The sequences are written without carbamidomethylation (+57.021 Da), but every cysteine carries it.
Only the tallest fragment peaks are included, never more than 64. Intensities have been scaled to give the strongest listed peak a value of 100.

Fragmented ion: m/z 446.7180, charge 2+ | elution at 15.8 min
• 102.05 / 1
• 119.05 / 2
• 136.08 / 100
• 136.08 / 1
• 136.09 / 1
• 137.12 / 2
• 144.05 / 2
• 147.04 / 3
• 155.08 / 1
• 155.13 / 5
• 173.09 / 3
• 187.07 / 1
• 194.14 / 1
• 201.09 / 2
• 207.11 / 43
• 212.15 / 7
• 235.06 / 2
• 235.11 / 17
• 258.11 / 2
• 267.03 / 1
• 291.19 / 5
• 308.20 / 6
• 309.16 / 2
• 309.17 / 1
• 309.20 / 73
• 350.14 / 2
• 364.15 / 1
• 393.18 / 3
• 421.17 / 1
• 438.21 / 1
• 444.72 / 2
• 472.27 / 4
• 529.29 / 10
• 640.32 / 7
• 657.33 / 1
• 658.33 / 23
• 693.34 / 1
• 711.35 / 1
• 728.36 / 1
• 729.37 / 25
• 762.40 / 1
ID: YAEGYPGK[+8.0142], 99%
PTMs: a heavy SILAC label on K8
Theoretical neutral mass: 891.4218 Da
Error: -0.4 ppm
Matched intensity: 92%
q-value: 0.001
Protein match: Serine hydroxymethyltransferase (glyA, Q8XA55)
Neutral mass: 891.421 Da
Matched peaks: [(102.05, "imm. E"), (136.08, "imm. Y"), (137.12, "y1-H2O"), (155.08, "internal PG"), (155.13, "y1"), (173.09, "internal AE-CO"), (187.07, "internal EG"), (194.14, "y2-H2O"), (201.09, "internal AE"), (207.11, "a2"), (212.15, "y2"), (235.11, "b2"), (258.11, "internal AEG"), (291.19, "y3-H2O"), (309.20, "y3"), (350.14, "internal EGY"), (364.15, "b3"), (393.18, "a4"), (421.17, "b4"), (438.21, "precursor-NH3 2+"), (472.27, "y4"), (529.29, "y5"), (640.32, "y6-H2O"), (658.33, "y6"), (711.35, "y7-H2O"), (729.37, "y7")]

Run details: The material is from Escherichia coli. SILAC-labelled E. coli lysates were enriched for proteins binding immobilised promoter DNA versus scrambled DNA, digested and analysed by LC-MS/MS on an LTQ Orbitrap Elite. Digestion enzyme: trypsin. Acquired on LTQ Orbitrap Elite with HCD.